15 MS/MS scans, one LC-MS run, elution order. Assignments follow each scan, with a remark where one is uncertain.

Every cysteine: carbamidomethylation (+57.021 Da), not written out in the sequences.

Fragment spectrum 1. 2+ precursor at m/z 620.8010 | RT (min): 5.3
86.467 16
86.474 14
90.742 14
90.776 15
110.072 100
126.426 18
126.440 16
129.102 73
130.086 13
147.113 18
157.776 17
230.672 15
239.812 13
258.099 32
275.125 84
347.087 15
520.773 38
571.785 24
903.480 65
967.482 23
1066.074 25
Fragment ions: none
Rank 1: not identified

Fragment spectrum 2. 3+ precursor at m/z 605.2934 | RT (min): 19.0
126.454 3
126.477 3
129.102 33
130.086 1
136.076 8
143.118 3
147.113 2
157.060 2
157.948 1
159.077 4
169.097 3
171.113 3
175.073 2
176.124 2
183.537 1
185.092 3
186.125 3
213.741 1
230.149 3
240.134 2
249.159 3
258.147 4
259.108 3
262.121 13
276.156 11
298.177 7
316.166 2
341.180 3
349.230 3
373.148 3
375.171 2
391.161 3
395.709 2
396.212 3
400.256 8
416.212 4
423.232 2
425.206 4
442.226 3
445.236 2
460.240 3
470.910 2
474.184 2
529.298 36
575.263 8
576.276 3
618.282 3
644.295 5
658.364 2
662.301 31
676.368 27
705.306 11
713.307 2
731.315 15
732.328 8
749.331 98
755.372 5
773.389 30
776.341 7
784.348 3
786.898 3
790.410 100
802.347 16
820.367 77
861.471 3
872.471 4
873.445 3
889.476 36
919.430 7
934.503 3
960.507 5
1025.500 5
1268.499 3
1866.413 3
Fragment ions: none
Rank 1: not identified

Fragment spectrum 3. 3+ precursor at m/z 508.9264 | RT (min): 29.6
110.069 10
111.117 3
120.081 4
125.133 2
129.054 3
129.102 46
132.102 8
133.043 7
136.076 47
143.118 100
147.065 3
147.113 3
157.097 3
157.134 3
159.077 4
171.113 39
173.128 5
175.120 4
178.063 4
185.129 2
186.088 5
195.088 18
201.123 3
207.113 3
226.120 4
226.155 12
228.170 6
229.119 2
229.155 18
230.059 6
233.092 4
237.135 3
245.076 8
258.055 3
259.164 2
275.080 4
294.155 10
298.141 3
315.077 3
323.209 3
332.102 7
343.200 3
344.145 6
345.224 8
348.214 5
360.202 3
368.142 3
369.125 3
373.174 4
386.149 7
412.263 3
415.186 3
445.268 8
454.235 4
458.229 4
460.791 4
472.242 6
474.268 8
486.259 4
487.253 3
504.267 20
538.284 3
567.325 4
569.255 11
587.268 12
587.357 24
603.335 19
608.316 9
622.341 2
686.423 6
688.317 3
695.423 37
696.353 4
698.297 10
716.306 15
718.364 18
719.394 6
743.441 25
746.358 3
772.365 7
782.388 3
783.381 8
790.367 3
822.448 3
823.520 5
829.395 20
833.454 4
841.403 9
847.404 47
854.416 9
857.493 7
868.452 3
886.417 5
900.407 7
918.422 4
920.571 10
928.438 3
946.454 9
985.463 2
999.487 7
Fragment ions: none
Rank 1: unknown
A peptide near this m/z would explain some peaks: AVEDVKDEL/2 at m/z 509.26, with y1 (132.102), b2 (171.113), b4 (415.186), y4 (504.267), y5 (603.335), y6 (718.364), y7 (847.404), b8 (886.417)

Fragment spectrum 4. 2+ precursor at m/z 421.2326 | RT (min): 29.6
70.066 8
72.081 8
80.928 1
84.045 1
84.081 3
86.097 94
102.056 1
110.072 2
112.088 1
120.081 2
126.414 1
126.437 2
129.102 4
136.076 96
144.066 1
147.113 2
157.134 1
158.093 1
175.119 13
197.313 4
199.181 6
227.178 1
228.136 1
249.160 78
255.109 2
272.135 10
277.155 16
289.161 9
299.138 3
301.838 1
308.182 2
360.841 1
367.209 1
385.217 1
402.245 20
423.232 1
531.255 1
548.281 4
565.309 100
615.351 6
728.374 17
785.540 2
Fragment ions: none
Rank 1: no confident match

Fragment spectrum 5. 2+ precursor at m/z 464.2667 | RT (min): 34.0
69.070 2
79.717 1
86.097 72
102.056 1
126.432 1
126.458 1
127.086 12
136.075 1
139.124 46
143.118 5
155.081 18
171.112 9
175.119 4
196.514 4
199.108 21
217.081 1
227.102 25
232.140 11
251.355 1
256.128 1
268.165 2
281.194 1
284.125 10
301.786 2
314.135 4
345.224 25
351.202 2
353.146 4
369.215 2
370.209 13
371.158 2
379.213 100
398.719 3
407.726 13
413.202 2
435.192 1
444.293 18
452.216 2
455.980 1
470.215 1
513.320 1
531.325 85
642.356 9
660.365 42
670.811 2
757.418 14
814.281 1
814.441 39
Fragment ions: y1 (175.119), y6 (660.365), b2 (155.081), b3 (268.165), b4 (369.215), y6-18 (642.356), b4-18 (351.202), a2 (127.086), L/I immonium (86.097), E immonium (102.056)
Rank 1: GPITAAELR, probability 25% or something else, probability 75%

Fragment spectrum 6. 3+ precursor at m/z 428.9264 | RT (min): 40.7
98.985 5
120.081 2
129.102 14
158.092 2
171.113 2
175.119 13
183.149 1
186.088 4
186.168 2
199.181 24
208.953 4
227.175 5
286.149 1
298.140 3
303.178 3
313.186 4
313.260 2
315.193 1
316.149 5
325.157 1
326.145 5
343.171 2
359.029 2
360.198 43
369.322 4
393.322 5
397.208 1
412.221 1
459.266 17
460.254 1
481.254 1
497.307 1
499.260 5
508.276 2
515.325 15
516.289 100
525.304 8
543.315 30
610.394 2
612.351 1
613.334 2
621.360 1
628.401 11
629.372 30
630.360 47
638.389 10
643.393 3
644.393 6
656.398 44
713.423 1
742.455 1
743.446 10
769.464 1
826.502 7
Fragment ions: none
Rank 1: unassigned

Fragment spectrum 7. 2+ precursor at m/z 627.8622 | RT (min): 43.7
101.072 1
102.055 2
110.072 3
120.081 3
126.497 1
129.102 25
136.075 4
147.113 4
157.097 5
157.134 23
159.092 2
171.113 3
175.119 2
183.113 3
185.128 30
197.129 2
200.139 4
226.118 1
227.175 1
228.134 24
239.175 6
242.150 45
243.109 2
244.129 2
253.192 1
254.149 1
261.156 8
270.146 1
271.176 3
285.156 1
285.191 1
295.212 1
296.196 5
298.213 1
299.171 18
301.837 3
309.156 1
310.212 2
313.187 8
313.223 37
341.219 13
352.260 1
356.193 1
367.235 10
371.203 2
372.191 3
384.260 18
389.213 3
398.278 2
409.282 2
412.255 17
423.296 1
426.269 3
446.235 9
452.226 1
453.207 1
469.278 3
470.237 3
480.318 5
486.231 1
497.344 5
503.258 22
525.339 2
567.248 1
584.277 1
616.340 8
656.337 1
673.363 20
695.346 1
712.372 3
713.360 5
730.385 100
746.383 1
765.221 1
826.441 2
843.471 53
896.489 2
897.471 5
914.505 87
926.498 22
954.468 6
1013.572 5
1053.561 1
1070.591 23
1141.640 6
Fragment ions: none
Rank 1: no reliable match

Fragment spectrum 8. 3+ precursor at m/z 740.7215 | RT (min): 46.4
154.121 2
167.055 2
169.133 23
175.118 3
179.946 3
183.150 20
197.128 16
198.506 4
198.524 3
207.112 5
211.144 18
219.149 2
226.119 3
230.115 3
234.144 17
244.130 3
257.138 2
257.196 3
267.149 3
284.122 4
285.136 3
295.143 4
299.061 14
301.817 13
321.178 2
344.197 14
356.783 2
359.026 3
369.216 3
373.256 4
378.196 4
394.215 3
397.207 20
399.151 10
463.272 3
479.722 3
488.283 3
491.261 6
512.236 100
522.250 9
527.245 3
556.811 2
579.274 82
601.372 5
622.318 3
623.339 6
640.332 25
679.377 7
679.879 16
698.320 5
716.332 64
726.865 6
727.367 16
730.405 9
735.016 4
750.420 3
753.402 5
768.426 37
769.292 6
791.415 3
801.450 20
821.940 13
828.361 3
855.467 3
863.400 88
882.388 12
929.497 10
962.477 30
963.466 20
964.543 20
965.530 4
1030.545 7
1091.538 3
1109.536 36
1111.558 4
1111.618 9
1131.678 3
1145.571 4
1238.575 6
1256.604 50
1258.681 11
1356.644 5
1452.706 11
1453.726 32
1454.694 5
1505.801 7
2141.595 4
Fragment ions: none
Rank 1: unassigned

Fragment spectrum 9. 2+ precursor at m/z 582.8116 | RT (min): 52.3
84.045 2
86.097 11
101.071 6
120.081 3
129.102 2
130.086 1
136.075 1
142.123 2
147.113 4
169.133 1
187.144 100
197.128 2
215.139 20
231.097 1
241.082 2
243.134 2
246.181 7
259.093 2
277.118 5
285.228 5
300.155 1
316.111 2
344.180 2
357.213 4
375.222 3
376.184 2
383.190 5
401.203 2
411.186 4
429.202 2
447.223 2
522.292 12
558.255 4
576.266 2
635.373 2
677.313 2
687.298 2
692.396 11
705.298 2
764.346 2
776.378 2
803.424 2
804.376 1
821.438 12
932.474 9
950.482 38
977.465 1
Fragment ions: none
Rank 1: not identified

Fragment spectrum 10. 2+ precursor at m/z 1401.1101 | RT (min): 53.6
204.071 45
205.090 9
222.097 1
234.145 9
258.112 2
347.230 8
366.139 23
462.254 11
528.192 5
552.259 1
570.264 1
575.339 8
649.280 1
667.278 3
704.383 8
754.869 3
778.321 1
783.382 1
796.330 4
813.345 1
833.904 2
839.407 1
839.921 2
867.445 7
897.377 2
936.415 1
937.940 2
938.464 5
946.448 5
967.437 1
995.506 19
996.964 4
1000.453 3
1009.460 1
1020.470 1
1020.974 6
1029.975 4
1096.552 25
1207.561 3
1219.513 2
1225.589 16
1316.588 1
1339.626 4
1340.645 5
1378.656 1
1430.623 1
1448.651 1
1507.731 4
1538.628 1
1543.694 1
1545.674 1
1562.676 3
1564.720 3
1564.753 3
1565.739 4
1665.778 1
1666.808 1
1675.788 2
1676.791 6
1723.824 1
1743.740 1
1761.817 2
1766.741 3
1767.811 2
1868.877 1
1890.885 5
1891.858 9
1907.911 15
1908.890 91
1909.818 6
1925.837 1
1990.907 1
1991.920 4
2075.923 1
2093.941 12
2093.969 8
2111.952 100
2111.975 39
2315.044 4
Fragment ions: y15 (1666.808), y15(2+) (833.904), y19 (2111.975), y19-18 (2093.969)
Rank 1: [+42.0106]-MASQDDLCTAFQSGDRDGDNTLSVR, probability 35% or something else, probability 65%

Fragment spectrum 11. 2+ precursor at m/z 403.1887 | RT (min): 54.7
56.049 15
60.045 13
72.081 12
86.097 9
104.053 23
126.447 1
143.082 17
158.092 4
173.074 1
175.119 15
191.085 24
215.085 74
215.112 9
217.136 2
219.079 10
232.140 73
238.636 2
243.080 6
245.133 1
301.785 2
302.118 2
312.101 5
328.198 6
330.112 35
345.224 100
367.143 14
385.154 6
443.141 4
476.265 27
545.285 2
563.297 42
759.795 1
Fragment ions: none
Rank 1: no reliable match

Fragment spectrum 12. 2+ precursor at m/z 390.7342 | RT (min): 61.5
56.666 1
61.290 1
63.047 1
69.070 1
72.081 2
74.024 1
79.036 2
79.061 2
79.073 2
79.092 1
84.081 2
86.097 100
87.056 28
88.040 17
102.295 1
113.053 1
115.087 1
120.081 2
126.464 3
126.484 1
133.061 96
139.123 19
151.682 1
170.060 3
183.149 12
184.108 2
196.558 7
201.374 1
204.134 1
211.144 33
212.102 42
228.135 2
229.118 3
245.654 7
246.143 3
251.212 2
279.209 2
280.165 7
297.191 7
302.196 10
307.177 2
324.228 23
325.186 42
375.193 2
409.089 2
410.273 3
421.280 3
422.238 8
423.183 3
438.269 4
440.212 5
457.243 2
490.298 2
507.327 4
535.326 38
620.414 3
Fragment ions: y1 (133.061), y2 (246.143), y4 (457.243), b2 (211.144), b3 (324.228), b4 (421.280), b5 (535.326), y2-18 (228.135), y2-17 (229.118), y4-17 (440.212), a2 (183.149), a5 (507.327), internal PN-28 (184.108), internal PN (212.102), internal IPN (325.186), internal PIPN (422.238), internal IPNL (438.269), L/I immonium (86.097), N immonium (87.056)
Rank 1: IPIPNLN, probability 55% or something else, probability 45%

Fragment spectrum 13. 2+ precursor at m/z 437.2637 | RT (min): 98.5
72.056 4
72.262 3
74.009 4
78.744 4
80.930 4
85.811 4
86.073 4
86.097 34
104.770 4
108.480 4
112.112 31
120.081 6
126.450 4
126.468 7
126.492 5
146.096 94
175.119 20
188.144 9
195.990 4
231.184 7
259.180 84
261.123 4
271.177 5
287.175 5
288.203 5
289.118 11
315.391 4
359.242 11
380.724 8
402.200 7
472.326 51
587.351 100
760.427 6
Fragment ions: none
Rank 1: none found

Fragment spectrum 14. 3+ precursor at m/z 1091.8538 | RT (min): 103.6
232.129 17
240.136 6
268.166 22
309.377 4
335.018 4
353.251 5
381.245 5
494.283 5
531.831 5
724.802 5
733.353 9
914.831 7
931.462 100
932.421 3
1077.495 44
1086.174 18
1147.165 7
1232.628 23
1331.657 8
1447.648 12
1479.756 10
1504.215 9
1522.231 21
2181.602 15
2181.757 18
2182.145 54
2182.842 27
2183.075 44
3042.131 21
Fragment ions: none
Rank 1: no peptide assigned

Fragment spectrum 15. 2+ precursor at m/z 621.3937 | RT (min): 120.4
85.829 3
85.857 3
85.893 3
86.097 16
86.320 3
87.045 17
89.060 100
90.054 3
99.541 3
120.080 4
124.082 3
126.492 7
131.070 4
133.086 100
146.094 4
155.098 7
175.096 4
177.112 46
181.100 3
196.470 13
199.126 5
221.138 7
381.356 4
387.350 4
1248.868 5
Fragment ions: none
Rank 1: no peptide assigned

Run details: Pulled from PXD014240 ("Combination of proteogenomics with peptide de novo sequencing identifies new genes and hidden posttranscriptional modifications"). The specimen is from Sordaria macrospora. Experimental condition: strain: R19027 (wild type); genotype: wild type; genome: PRJNA391581; material: mycelium; time: 7 days; medium: BMM liquid medium; method: trypsin digestion, pH 8. The peptides result from digestion with trypsin.